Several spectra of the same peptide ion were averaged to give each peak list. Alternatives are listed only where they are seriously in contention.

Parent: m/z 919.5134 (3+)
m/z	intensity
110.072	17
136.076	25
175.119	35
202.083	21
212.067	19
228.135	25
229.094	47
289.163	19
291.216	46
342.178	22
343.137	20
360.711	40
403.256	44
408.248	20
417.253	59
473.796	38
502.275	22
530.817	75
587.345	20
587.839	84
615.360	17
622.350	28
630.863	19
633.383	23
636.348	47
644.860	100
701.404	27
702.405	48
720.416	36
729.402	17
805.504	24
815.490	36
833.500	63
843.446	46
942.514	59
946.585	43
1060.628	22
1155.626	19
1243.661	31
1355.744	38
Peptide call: (+144.10)-K(+144.10)SESIINNNIISNVVNNLNVNR
Confidence: high
Molecular formula: C111[13C]6H202N36[15N]2O38
Theoretical neutral mass: 2755.5184 Da
Explained intensity: 83%
Residues the ladder does not order: K1-E3, I11-S12, N13-V14, N19-V20
Fragment assignments:
b9^2 644.860
b8^2 587.839
b7^2 530.817
b5 833.500
b5^2 417.253
y8 942.514
b4-H2O 702.405
internal-NN 229.094
b9-NH3^2 636.348
y7 843.446
b6 946.585
b4^2 360.711
y12 1355.744
b6^2 473.796
b4 720.416
b5-H2O 815.490
y1 175.119
b10^2 701.404
internal-IN 228.135
a5 805.504
b3 633.383
internal-INN 342.178
b7 1060.628
y4 502.275
internal-SN 202.083
b5-H2O^2 408.248
internal-NNN 343.137
y10 1155.626
y2 289.163
y5 615.360
y6 729.402

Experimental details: Species sampled: Plasmodium falciparum. Which fragmentation method? HCD.